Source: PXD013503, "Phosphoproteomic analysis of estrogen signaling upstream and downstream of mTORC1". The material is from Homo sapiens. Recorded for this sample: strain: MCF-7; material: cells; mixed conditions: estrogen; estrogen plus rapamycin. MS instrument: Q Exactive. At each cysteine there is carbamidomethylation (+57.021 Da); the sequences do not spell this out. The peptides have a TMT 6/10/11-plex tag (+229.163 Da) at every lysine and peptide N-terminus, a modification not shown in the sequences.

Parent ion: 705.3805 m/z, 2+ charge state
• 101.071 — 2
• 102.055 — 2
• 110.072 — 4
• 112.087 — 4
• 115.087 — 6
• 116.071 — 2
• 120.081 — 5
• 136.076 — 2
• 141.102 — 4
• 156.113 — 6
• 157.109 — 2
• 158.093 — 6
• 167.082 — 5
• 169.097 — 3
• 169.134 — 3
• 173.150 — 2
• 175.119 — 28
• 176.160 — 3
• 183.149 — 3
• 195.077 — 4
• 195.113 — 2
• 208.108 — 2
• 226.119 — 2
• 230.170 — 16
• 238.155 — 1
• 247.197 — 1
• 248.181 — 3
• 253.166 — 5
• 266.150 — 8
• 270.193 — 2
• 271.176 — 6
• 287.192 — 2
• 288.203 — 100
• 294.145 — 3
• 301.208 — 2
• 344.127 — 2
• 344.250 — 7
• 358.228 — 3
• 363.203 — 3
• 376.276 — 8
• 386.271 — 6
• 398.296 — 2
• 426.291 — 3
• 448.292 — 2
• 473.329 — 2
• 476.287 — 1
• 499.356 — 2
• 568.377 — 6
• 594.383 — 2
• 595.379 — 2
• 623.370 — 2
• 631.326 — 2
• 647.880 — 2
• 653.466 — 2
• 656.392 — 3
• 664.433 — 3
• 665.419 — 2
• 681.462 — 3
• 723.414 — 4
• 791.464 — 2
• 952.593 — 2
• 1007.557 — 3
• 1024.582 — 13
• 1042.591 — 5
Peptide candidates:
- RLS(ph)LPMDIR	confident, 99%
Calculated mass: 1408.7465 Da | Precursor mass error: -0.0 ppm | Explained intensity: 58% | Bonds covered: 5 of 8 | Taxon: Homo sapiens | Observed mass: 1408.746 Da
What each peak is: 112.087: imm(R-NH3) | 157.109: y1-H2O | 158.093: y1-NH3 | 175.119: y1 | 230.170: tag ion | 270.193: y2-H2O | 271.176: y2-NH3 | 288.203: y2 | 344.127: int. PMD | 386.271: b1 | 499.356: b2 | 568.377: b3-H3PO4 | 631.326: y5 | 656.392: precursor-H3PO4^2 | 681.462: b4-H3PO4 | 1024.582: b7-H3PO4